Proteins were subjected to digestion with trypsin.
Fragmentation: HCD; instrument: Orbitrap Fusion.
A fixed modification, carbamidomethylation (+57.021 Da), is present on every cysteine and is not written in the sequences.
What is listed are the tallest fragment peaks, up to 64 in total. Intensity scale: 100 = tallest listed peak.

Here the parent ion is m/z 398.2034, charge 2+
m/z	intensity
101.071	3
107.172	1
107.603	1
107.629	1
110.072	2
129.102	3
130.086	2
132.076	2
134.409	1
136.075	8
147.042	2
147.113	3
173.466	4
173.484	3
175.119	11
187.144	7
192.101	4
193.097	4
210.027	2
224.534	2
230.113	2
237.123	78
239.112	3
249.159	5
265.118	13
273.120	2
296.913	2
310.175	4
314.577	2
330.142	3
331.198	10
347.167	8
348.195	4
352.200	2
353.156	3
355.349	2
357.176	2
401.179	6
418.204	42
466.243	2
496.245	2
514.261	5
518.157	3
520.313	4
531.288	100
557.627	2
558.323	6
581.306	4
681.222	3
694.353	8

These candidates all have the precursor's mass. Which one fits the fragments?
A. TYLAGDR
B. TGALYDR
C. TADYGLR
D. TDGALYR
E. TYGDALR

Answer: A
How many b and y ions does each candidate match? 6 for A, 3 for B, 2 for C, 2 for D and 4 for E.

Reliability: 0.99
Peak identities: 136.075 -> Y immonium; 175.119 -> y(1); 237.123 -> a(2); 265.118 -> b(2); 273.120 -> y(2)-NH3; 330.142 -> y(3)-NH3; 347.167 -> y(3); 357.176 -> int. LAGD; 401.179 -> y(4)-NH3; 418.204 -> y(4); 514.261 -> y(5)-NH3; 531.288 -> y(5); 694.353 -> y(6)